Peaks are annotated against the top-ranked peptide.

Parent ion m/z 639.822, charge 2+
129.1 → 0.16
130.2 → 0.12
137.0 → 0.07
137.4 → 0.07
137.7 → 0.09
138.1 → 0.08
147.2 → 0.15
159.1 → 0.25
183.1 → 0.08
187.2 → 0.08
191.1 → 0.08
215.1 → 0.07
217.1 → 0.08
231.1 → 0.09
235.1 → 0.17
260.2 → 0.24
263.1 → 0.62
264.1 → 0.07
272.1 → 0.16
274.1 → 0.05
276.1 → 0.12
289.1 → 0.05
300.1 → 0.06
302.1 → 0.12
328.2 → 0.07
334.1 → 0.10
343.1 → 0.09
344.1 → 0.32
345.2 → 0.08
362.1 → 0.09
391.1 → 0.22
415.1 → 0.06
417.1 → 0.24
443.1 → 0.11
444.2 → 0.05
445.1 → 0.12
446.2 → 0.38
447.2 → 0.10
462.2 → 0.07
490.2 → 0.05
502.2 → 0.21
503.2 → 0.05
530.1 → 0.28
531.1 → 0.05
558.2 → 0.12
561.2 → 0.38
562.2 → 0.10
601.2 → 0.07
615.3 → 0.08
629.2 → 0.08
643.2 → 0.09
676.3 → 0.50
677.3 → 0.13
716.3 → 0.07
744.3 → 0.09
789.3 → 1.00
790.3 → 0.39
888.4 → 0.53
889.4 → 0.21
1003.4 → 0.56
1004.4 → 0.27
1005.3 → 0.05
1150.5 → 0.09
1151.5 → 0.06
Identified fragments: y6 (789.3), y8 (1003.4), y7 (888.4), y5 (676.3), y6 M+1 (790.3), y4 (561.2), y3 (446.2), y8 M+1 (1004.4), immonium W (159.1), y2 (260.2), b4 (391.1), y7 M+1 (889.4), y8^2+ (502.2), b2 or y1-H2O (129.1), y1 (147.2), y5 M+1 (677.3), b3 (276.1), y4 M+1 (562.2), y3 M+1 (447.2), y9 (1150.5), a5 (462.2), y9 M+1 (1151.5), b5 (490.2)
Peptide: GAFDVLDDWLK - 99%
Modified residues: none
Formula: C60H87N13O18
Intensity explained: 57%
Bonds covered: 9 of 10
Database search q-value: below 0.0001
Organism: Trichodesmium erythraeum
Measured neutral mass: 1277.629 Da
Order not shown by the fragments: G1-A2

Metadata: Sample source (organism): Trichodesmium erythraeum IMS101. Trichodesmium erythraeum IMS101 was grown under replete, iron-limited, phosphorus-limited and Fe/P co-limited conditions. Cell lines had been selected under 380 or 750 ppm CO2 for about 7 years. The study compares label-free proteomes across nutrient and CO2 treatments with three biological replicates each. Protease used: trypsin. Instrument = Orbitrap Fusion. Fragment m/z values are accurate only to about 0.5.